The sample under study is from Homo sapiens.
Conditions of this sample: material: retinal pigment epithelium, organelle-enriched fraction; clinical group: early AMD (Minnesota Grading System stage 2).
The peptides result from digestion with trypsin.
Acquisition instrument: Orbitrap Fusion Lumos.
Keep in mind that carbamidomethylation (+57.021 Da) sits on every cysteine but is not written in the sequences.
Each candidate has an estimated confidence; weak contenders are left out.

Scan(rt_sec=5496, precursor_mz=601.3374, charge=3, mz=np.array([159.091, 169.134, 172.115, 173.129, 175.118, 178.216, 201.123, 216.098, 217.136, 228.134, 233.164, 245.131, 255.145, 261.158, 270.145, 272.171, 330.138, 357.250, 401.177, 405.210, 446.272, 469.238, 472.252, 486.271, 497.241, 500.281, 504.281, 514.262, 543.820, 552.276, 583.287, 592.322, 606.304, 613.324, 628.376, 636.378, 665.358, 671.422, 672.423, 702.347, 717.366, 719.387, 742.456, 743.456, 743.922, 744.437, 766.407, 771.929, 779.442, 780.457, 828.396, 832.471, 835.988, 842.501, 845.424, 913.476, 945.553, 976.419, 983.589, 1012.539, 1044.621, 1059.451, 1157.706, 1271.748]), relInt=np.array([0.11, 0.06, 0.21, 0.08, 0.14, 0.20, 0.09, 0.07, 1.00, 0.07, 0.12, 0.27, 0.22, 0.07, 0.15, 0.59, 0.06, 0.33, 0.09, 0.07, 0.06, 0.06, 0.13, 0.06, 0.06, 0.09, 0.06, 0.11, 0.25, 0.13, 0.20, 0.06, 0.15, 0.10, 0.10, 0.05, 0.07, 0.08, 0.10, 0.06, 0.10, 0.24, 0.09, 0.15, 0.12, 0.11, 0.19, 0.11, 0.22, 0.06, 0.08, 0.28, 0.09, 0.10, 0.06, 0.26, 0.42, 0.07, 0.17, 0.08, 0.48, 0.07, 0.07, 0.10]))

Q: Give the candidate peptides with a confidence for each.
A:
- MLASQNIVIILCGNKK 99%

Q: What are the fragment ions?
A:
217.14,a2
245.13,b2
330.14,internal-SQN
401.18,internal-ASQN
446.27,y4
606.30,y5
636.38,y11 2+
719.39,y6
743.92,y13 2+
779.44,y14 2+
832.47,y7
835.99,y15 2+
945.55,y8
1044.62,y9
1157.71,y10
1271.75,y11
Likely co-fragmented peptide: STVFTIFGSNK (2+, m/z 600.81): y2 261.16, y4 405.21, y5 552.28, y6 665.36, y7 766.41, y8 913.48, y9 1012.54